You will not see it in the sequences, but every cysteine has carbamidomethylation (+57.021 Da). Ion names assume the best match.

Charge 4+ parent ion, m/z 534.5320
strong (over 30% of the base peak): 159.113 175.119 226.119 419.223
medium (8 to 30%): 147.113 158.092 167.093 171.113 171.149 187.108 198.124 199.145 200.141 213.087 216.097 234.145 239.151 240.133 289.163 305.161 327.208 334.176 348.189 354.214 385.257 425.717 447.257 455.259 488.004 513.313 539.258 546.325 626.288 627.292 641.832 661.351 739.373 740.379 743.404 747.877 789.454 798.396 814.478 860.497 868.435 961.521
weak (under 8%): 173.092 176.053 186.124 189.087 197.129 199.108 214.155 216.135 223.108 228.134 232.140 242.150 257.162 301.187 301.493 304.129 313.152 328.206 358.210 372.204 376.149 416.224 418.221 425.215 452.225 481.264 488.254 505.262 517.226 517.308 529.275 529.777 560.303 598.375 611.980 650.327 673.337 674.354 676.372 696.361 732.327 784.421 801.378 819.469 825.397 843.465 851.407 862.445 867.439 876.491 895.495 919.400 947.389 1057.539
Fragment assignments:
* 147.113 = y1 +K
* 234.145 = y2 +S
* 348.189 = y3 +N
* 447.257 = y4 +V
* 546.325 = y5 +V
* 661.351 = y6 +D
* 789.454 = y7 +K
* 860.497 = y8 +A
* 961.521 = y9 +T
* 481.264 = y9++
* 560.303 = y11++ +SA
* 641.832 = y12++ +Y
* 747.877 = y14++ +PD
* 798.396 = y15++ +T
* 862.445 = y16++ +K
* 650.327 = y18+++ +PQ
* 488.004 = y18++++
* 187.108 = b2 +SV
* 216.135 = y2-H2O
* 843.465 = y8-NH3
* 739.373 = y14-NH3++
* 418.221 = b8-H2O++
* 159.113 = a2
* 301.187 = internal-TAK
* 354.214 = internal-PQK
* 358.210 = internal-QKT
* 376.149 = internal-PDY
* 455.259 = internal-PQKT
* 488.254 = y18++++ iso1
Possible peptides:
1. SVPQKTPDYSATAKDVVNSK - secure, 99%
Monoisotopic mass: 2134.0906 Da
Mass error: +3.9 ppm
Share of listed intensity explained: 35%
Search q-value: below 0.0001
Neutral mass: 2134.099 Da
Order not fixed by the main ion series: S1-V2, P3-Q4, P7-D8, S10-A11

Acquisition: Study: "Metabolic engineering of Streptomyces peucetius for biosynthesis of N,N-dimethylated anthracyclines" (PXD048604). Sample: Streptomyces peucetius subsp. caesius. Protease for the digest: trypsin. Acquisition details: instrument Q Exactive HF, fragmentation HCD.